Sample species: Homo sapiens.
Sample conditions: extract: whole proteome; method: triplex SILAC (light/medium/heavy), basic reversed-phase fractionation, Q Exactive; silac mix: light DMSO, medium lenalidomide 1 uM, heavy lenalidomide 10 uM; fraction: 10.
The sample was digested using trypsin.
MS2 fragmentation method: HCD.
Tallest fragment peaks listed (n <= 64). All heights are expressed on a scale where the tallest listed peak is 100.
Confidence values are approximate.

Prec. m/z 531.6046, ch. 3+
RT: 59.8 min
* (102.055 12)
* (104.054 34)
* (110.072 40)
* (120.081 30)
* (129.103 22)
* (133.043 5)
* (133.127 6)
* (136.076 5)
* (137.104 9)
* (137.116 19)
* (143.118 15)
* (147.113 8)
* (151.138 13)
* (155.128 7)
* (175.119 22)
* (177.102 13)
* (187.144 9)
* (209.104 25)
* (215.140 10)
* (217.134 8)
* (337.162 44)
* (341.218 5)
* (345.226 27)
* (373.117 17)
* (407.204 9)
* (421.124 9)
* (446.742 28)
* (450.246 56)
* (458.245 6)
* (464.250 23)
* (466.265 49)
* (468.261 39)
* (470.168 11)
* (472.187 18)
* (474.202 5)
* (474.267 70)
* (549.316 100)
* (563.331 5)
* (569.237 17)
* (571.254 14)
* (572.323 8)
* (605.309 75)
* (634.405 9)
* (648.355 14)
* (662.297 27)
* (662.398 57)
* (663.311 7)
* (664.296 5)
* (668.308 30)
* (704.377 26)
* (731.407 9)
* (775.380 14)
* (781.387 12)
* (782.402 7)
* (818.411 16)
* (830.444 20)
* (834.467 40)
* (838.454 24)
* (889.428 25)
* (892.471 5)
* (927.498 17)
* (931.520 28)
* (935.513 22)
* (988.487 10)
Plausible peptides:
1. KLMC(cam)EINVMEAVR (high)
Mods: carbamidomethylation on C4; Molecular formula: C66H117N19O20S3; Calculated mass: 1591.7884 Da; Mass error: +2.2 ppm; Matched intensity: 30%; Cleavages seen: 7 of 12; Protein: WD repeat-containing protein 46 (WDR46, O15213); Species: Homo sapiens; Order not shown by the fragments: K1-E5, A11-V12
Fragment annotation: 102.055 E immonium, 104.054 M immonium, 133.043 C(cam) immonium, 175.119 y1, 345.226 y3, 421.124 internal MC(cam)E, 458.245 internal INVM, 474.202 internal NVME, 474.267 y4, 605.309 y5, 662.297 b5, 704.377 y6, 775.380 b6, 818.411 y7, 889.428 b7, 931.520 y8, 988.487 b8
Probable second peptide in the scan: AHQLVLPPC(cam)DVVIK, 3+, precursor 530.30. Ions: 147.113 y1, 209.104 b2, 337.162 b3, 450.246 b4, 549.316 b5, 662.398 b6, 830.444 y7, 927.498 y8